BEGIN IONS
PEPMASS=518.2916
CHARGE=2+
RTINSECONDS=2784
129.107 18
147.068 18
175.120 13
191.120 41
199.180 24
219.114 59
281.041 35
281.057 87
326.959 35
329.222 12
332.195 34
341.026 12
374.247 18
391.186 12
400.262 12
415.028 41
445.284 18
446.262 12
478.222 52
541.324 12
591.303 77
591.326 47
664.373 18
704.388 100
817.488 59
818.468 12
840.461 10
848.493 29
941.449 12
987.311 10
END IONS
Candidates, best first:
  AFLLLSSER, high
Molecular formula: C47H78N12O14 | Calculated monoisotopic mass: 1034.5760 Da | Neutral mass: 1034.569 Da | Specificity: one end was not made by the enzyme | Order not fixed by the main ion series: A1-F2, S7-E8
Peaks accounted for: 175.12 -> y1, 191.12 -> a2, 219.11 -> b2, 332.20 -> b3, 391.19 -> y3, 445.28 -> b4, 478.22 -> y4, 591.30 -> y5, 704.39 -> y6, 817.49 -> y7

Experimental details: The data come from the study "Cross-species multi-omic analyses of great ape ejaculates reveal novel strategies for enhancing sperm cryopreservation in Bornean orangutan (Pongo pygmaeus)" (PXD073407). The study covers Pan troglodytes and Pongo pygmaeus. Recorded for this sample: material: sperm cells. Digestion enzyme: trypsin. These spectra were measured on Orbitrap Fusion.